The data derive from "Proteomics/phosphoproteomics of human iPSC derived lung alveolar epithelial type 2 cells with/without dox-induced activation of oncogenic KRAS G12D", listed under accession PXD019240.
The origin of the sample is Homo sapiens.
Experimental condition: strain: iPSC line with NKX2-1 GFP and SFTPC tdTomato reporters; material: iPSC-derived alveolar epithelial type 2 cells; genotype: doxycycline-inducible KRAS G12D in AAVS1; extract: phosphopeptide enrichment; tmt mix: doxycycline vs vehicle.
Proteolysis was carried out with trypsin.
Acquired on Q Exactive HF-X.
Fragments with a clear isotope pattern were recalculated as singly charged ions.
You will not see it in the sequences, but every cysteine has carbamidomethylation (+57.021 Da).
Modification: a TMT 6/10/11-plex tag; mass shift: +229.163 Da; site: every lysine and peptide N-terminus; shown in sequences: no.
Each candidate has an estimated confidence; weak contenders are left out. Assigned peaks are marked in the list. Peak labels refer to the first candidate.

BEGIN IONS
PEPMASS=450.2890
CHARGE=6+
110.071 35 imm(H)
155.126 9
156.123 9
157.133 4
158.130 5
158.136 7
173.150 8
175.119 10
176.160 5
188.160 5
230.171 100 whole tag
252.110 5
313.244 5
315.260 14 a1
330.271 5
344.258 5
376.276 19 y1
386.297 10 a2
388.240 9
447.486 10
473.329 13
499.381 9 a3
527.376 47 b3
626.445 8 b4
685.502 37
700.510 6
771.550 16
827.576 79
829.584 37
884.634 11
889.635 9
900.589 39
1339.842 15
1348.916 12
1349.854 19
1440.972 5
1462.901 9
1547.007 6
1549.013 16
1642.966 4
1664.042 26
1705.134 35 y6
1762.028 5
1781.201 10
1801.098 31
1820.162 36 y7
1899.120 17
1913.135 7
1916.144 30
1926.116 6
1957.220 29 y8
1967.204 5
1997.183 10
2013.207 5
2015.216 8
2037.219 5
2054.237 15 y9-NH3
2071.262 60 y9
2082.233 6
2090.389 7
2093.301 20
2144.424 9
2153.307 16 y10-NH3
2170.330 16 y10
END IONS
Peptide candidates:
- IAIVNHDKCKPKK: 95%
PTMs: only the fixed ones
Precursor error: -0.2 ppm
Intensity explained: 41%
Source protein: ATP-binding cassette sub-family E member 1 (ABCE1, P61221)
Location: 8-20
Observed mass: 2695.690 Da